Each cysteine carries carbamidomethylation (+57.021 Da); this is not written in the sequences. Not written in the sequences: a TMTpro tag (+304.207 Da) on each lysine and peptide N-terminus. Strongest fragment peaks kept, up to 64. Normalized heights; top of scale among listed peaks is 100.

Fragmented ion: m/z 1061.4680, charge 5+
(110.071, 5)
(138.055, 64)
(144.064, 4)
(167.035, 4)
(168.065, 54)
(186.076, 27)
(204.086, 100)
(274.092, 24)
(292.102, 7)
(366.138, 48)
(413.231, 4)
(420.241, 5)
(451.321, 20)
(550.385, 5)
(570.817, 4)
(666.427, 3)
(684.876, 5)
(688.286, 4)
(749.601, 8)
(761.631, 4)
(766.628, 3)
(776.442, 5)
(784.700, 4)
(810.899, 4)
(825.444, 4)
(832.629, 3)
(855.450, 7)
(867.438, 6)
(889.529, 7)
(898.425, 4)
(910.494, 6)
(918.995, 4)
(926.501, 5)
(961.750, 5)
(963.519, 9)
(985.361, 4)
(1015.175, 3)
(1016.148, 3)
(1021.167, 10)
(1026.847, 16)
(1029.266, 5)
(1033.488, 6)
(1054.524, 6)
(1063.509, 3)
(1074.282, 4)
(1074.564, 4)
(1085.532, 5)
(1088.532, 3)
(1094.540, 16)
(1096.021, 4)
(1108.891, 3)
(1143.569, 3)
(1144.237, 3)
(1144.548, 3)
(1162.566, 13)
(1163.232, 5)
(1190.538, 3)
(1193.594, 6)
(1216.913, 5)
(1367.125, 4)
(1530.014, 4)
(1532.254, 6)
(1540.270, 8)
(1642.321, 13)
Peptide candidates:
1. DGSIVIHNLDYSDNGTFTCDVK carrying about 2223 Da of N-glycan of unsettled composition, taking the precursor as the M+2 isotope peak, 90%
Precursor neutral mass: 5302.304 Da
Explained peaks: HexNAc oxonium (204.086), HexNAc fragment oxonium (138.055), HexNAc-2H2O oxonium (168.065), HexHexNAc oxonium (366.138), HexNAc-H2O oxonium (186.076), y1 (451.321), Y0^3 (1026.847), Y1^3 (1094.540), b6 (889.529), b13^2 (867.438), y5 (926.501), y2 (550.385), b5 (776.442), b10^2 (684.876), imm H (110.071), b1 (420.241), b8^2 (570.817), HexNAc fragment oxonium (144.064), y4^2 (413.231), y4 (825.444)

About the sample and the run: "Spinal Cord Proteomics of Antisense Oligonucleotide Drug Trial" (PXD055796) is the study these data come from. The biological material was derived from Homo sapiens. Digestion: trypsin. Tandem mass spectra were obtained on Orbitrap Astral by means of HCD fragmentation.